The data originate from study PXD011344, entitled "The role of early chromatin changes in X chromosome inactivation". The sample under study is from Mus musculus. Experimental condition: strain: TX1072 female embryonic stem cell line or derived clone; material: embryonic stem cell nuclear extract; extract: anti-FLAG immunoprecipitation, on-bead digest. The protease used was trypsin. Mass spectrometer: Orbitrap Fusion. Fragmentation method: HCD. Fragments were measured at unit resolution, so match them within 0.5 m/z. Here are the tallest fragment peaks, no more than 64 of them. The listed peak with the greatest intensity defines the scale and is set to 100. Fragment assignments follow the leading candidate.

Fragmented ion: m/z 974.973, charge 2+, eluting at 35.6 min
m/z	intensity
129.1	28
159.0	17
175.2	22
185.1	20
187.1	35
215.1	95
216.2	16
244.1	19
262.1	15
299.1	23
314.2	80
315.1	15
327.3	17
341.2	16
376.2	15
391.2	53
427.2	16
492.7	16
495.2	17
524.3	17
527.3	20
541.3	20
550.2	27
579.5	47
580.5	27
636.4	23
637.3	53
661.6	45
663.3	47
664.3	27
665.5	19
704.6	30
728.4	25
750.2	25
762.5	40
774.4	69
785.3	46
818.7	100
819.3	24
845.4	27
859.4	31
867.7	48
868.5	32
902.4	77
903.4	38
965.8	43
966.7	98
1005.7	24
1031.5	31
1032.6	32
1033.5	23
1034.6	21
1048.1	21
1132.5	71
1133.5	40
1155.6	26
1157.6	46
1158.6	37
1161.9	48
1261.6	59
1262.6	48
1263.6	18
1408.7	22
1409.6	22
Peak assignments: 175.2 y1, 187.1 a2, 215.1 b2, 244.1 y2-H2O, 262.1 y2, 314.2 b3, 376.2 y3, 427.2 b4, 524.3 b5-NH3, 541.3 b5, 550.2 y5, 637.3 y6, 774.4 y7, 818.7 y15++, 845.4 y8, 902.4 y9, 903.4 y9 isotope, 965.8 prec-H2O++, 1031.5 y10, 1132.5 y11, 1133.5 y11 isotope, 1157.6 b11-H2O, 1158.6 b11-H2O isotope, 1261.6 y12, 1262.6 y12 isotope, 1408.7 y13, 1409.6 y13 isotope
First choice: TLVLNFETEGAHSSSNSR
Reliability: very high
Molecular formula: C81H129N25O31; Calculated monoisotopic mass: 1947.9286 Da; Share of listed intensity explained: 51%; Cleavages seen: 15 of 17; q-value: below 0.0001; Source protein: Zinc finger protein 318 (Znf318, Q99PP2); Protein's organism: Mus musculus; Measured neutral mass: 1947.931 Da; Order not fixed by the main ion series: T1-L2